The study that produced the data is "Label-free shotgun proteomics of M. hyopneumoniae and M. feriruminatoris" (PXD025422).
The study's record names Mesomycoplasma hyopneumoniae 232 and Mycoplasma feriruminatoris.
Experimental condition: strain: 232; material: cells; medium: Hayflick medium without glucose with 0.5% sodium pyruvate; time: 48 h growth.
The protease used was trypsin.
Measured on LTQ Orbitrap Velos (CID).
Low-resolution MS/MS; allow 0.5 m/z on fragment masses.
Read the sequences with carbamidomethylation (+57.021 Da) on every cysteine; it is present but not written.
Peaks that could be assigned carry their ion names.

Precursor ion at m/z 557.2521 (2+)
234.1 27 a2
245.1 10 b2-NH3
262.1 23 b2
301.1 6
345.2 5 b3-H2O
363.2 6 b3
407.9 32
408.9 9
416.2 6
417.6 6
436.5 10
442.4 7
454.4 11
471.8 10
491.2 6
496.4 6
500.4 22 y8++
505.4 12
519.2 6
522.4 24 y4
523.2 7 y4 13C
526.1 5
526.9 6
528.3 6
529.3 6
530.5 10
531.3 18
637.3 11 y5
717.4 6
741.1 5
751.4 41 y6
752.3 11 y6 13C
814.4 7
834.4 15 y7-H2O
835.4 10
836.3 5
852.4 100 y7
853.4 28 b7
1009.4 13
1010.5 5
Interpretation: NFTNDNFNK (99%)
Modifications: none | Elemental formula: C48H68N14O17 | Calculated mass: 1112.4887 Da | Error: +0.9 ppm | Share of listed intensity explained: 59% | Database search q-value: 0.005 | From protein: Uncharacterized protein (mhp539, Q600B7) | Taxon: Mesomycoplasma hyopneumoniae | Order not shown by the fragments: N6-F7, N8-K9